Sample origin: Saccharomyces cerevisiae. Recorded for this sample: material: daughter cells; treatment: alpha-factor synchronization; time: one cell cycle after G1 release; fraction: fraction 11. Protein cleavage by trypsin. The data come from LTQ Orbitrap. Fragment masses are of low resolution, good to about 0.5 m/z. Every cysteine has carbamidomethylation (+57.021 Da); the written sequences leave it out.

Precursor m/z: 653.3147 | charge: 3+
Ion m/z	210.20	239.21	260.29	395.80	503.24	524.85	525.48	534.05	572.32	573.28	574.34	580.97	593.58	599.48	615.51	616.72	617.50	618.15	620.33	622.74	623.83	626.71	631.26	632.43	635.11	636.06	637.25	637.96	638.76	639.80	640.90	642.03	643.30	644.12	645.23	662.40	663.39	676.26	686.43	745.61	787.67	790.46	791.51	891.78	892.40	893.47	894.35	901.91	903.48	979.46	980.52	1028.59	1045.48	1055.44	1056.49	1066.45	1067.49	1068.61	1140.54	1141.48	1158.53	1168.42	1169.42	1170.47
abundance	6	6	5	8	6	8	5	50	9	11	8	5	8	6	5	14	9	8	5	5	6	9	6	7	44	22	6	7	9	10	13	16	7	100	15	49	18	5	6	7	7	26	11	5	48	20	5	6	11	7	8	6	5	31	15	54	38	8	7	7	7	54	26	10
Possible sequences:
1) RVEMCSEYLKPFNER (99%)
Modified residues: only the fixed ones; Theoretical neutral mass: 1956.9186 Da; Error: +1.9 ppm; Matched intensity: 50%; Bond coverage: 6 of 14; Source protein: Probable NADPH:adrenodoxin oxidoreductase, mitochondrial (ARH1, P48360); Residues: 273-287; Residues whose order the peaks leave open: R1-E3, M4-C5, S6-E7, P11-R15
Ions assigned:
239.21: b2-NH3
395.80: y6 2+
524.85: y8-H2O 2+
534.05: y8 2+
639.80: b10-H2O 2+
642.03: y10 2+
662.40: y5
663.39: y5 isotope
676.26: b5
787.67: y12 2+
790.46: y6
791.51: y6 isotope
892.40: b7 or b14 2+
903.48: y7
1055.44: b8
1056.49: b8 isotope
1066.45: y8
1067.49: y8 isotope
1168.42: b9
1169.42: b9 isotope